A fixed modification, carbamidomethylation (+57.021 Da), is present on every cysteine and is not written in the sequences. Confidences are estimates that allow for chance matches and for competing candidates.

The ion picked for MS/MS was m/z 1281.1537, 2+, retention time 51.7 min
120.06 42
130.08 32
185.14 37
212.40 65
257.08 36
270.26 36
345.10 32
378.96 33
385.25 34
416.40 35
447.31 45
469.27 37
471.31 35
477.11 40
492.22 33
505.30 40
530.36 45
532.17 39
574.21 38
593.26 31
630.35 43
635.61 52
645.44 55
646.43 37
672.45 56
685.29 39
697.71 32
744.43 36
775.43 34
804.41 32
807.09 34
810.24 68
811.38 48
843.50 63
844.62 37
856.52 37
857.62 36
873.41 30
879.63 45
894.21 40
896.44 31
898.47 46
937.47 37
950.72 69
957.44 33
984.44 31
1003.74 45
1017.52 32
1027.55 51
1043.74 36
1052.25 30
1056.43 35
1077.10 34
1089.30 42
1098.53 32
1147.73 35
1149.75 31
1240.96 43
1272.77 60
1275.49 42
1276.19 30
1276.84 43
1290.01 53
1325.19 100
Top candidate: VIDDNFGIIEGLMTTVHASTATQK - probable, 90%
Theoretical neutral mass: 2560.2843 Da | Explained intensity: 16% | Cleavages seen: 5 of 23 | From protein: Glyceraldehyde-3-phosphate dehydrogenase (gapA, P57384) | Location: 161-184 | Order taken from the database: V1-L12, M13-T14, T15-V16, H17-A18, S19-T20, A21-K24
Peaks accounted for:
120.06 42 immonium F
130.08 32 ?
185.14 37 a2+
212.40 65 ?
257.08 36 ?
270.26 36 ?
345.10 32 ?
378.96 33 ?
385.25 34 ?
416.40 35 ?
447.31 45 y4+
469.27 37 ?
471.31 35 ?
477.11 40 ?
492.22 33 ?
505.30 40 ?
530.36 45 ?
532.17 39 ?
574.21 38 ?
593.26 31 ?
630.35 43 ?
635.61 52 y6+
645.44 55 ?
646.43 37 ?
672.45 56 ?
685.29 39 ?
697.71 32 ?
744.43 36 ?
775.43 34 ?
804.41 32 ?
807.09 34 ?
810.24 68 ?
811.38 48 ?
843.50 63 y8+
844.62 37 y8+ M+1
856.52 37 b8-H2O+
857.62 36 ?
873.41 30 ?
879.63 45 ?
894.21 40 ?
896.44 31 ?
898.47 46 ?
937.47 37 ?
950.72 69 ?
957.44 33 ?
984.44 31 ?
1003.74 45 ?
1017.52 32 ?
1027.55 51 ?
1043.74 36 y10+
1052.25 30 ?
1056.43 35 ?
1077.10 34 ?
1089.30 42 ?
1098.53 32 b10-H2O+
1147.73 35 ?
1149.75 31 ?
1240.96 43 ?
1272.77 60 ?
1275.49 42 y12+
1276.19 30 ?
1276.84 43 ?
1290.01 53 ?
1325.19 100 ?

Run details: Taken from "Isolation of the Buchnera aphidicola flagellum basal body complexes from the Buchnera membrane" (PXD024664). The origin of the sample is Buchnera aphidicola str. APS (Acyrthosiphon pisum). Experimental condition: strain: APS (symbiont of Acyrthosiphon pisum); material: Buchnera cells isolated from pea aphids; host: Acyrthosiphon pisum line LSR1, 4th instar. Proteins were digested with trypsin. What were the spectra measured on? Orbitrap Fusion. Fragment tolerance: 0.5 m/z.